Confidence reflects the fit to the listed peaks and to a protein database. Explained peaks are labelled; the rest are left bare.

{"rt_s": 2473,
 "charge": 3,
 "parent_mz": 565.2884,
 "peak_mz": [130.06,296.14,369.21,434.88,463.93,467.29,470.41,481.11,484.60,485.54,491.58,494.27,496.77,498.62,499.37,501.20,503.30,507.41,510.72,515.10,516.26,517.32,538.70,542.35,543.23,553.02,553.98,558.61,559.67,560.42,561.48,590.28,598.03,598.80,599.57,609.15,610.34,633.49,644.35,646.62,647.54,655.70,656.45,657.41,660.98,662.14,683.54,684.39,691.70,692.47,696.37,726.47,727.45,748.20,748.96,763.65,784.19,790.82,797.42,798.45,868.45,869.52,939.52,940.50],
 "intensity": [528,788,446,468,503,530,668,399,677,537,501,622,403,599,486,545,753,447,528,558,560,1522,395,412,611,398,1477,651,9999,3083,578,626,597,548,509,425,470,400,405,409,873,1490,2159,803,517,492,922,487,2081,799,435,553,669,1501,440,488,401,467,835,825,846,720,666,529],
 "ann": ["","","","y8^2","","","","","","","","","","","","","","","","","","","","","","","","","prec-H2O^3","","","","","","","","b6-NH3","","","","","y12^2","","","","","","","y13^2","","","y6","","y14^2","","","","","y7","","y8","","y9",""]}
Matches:
- QALANEQAAAAHELEK: 99%
Modifications: none | Calculated mass: 1692.8431 Da | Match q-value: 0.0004 | Source protein: Kinectin (KTN1, Q86UP2) | Residues: 655-670 | Protein's organism: Homo sapiens | Precursor neutral mass: 1692.843 Da | Order not shown by the fragments: Q1-A2, N5-Q7, A11-K16

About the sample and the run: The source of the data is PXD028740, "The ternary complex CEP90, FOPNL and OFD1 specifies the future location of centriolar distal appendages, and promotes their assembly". Species sampled: Homo sapiens. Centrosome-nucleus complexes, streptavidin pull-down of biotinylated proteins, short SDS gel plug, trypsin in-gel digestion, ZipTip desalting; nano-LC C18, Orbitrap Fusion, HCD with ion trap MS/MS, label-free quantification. Sample conditions: strain: HEK293 Flp-In T-REx; material: centrosome-nucleus complexes; extract: streptavidin pull-down (BioID). Proteolysis was carried out with trypsin. Fragment spectra were generated by CID and measured on Orbitrap Fusion. Fragment masses are of low resolution, good to about 0.5 m/z.